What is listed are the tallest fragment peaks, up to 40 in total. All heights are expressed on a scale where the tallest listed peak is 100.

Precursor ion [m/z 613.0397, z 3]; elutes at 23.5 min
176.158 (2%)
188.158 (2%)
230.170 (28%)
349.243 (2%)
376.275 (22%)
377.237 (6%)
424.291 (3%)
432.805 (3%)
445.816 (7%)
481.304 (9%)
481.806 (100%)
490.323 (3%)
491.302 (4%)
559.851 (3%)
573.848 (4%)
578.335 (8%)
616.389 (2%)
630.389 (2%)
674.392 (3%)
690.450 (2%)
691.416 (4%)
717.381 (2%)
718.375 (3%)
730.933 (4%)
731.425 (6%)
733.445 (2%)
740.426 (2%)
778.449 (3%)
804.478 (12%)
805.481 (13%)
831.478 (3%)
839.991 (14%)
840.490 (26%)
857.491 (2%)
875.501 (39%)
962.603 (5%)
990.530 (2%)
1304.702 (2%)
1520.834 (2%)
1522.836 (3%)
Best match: (+229.16)-FLK(+229.16)DPSLSDK(+229.16) (prob. 0.99)
PTMs: a TMT 6/10/11-plex tag on the N-terminus, a TMT 6/10/11-plex tag on K3 and a TMT 6/10/11-plex tag on K10
Chemical formula: C76[13C]12H144N15[15N]3O23
Calculated monoisotopic mass: 1836.0965 Da
Intensity explained: 69%
Cleavages seen: 9 of 9
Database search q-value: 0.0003
Source protein: Lysosomal Pro-X carboxypeptidase (PRCP, A0A1D5PVG8)
Location: 303-312
Protein's organism: Gallus gallus
Neutral mass: 1836.097 Da
Annotation: 376.275 y(1)+, 491.302 y(2)+, 578.335 y(3)+, 691.416 y(4)+, 778.449 y(5)+, 875.501 y(6)+, 990.530 y(7)+, 674.392 y(8)++, 730.933 y(9)++, 377.237 b(1)+, 490.323 b(2)+, 424.291 b(3)++, 962.603 b(4)+, 481.806 b(4)++, 573.848 b(6)++, 630.389 b(7)++, 731.425 b(9)++, 857.491 y(6)-H2O+, 349.243 a(1)+, 230.170 intact tag

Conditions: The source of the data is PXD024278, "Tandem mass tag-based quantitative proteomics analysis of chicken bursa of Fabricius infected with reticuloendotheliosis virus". Taxon: Gallus gallus. Experimental condition: strain: specific-pathogen-free chicken; material: bursa of Fabricius; fraction: 8. Digestion: trypsin. These are HCD spectra acquired on Q Exactive Plus.